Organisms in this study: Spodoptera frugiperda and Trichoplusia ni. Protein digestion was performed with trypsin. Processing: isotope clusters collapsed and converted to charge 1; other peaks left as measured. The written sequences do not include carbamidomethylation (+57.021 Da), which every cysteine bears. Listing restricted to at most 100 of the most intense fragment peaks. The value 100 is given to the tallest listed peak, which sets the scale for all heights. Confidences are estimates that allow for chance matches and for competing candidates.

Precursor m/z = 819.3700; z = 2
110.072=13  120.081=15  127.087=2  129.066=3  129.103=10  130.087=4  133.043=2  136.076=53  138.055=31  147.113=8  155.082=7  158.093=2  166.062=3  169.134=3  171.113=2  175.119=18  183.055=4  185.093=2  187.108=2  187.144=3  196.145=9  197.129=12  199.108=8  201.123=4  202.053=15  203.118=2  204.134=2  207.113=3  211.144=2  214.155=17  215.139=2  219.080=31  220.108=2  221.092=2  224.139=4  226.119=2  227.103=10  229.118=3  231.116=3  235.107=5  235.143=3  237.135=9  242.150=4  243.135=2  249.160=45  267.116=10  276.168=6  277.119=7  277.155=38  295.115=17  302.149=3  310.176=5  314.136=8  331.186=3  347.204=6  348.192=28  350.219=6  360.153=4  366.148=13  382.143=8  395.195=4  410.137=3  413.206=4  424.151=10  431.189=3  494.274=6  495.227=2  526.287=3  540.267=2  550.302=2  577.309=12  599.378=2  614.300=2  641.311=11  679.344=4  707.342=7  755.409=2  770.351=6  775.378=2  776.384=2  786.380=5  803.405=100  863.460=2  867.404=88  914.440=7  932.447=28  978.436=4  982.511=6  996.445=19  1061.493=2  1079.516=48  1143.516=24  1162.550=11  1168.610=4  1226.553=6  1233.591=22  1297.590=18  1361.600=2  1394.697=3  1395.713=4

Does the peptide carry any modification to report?
Yes, specifically oxidation on M4 and oxidation on M9.

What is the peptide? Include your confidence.
LYAM[Oxidation]FEPEM[Oxidation]FATR [0.99]

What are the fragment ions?
Imm-F 120.081; Imm-Y 136.076; y1-NH3 158.093; y1 175.119; a2 249.160; y2 276.168; b2 277.155; y3 347.204; b3 348.192; int. AM[Oxidation]F 366.148; int. YAM[Oxidation] 382.143; int. M[Oxidation]FE 424.151; y4 494.274; b4 495.227; y5-CH4SO 577.309; y5 641.311; b6-CH4SO 707.342; y6 770.351; y7-CH4SO 803.405; y7 867.404; y8-CH4SO 932.447; y8-H2O 978.436; y8 996.445; y9-CH4SO 1079.516; y9 1143.516; y10-CH4SO 1226.553; y11-CH4SO 1297.590; y11 1361.600

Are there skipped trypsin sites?
No.